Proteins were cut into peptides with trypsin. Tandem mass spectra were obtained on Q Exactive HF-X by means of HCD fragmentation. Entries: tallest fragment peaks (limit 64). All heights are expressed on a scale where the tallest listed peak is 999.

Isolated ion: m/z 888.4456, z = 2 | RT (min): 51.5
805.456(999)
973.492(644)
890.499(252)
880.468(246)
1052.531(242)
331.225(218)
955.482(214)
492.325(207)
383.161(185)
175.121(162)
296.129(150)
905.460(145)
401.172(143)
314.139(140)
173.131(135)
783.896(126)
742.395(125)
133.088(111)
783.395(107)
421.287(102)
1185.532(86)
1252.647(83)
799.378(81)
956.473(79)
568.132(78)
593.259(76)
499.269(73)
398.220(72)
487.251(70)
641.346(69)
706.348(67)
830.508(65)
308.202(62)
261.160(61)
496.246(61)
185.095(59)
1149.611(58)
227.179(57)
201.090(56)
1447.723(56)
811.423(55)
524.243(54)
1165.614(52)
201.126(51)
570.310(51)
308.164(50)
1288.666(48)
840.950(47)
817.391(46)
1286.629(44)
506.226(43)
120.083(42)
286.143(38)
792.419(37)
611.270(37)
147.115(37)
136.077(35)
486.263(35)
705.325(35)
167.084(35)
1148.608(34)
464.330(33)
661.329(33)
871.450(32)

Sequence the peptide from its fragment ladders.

Neutral mass 1774.877 Da (precursor m/z 888.4456, 2+).

From the C-terminus, the y series, with water plus one proton (19.018) as its origin:
y1 147.115: +128.097 = K
y2 261.160: +114.045 = N
y3 398.220: +137.060 = H
y4 499.269: +101.049 = T
y5 570.310: +71.041 = A
y6 641.346: +71.036 = A
y7 742.395: +101.049 = T
y8 905.460: +163.065 = Y
y9 1052.531: +147.071 = F
y10 1165.614: +113.083 = L/I
y11 1252.647: +87.033 = S
Mass difference, last y ion to MH+: 523.24 = a gap, not read here

Reading from the N-terminal end, the b series starts at a proton (1.007):
b ion 308.164: +307.157 = a gap, not read here
b ion 524.243: +216.079 = possibly D + T, or E + S
b ion 611.270: +87.027 = S

Reading, N- to C-terminus: (307.157 Da)(216.079 Da)SLFYTAATHNK (unresolved stretches are given as masses). L is written for L/I.

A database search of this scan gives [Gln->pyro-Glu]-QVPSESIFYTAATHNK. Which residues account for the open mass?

[Gln->pyro-Glu]-QVP weighs 307.153, for the gap of 307.157.
SE weighs 216.075, for the gap of 216.079.
The whole peptide comes to 1774.853 Da, against 1774.877 measured.

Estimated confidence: very strong, 99%
Fragment assignments: 120.083 = Imm-F, 136.077 = Imm-Y, 147.115 = y(1), 261.160 = y(2), 296.129 = internal PSE-H2O, 308.164 = b(3), 314.139 = internal PSE, 398.220 = y(3), 401.172 = internal PSES, 496.246 = a(5), 499.269 = y(4), 506.226 = b(5)-H2O, 524.243 = b(5), 570.310 = y(5), 593.259 = b(6)-H2O, 611.270 = b(6), 641.346 = y(6), 661.329 = internal PSESIF, 706.348 = b(7)-H2O, 742.395 = y(7), 783.395 = y(14) 2+, 783.896 = y(14) 2+ M+1, 905.460 = y(8), 1052.531 = y(9), 1165.614 = y(10), 1252.647 = y(11)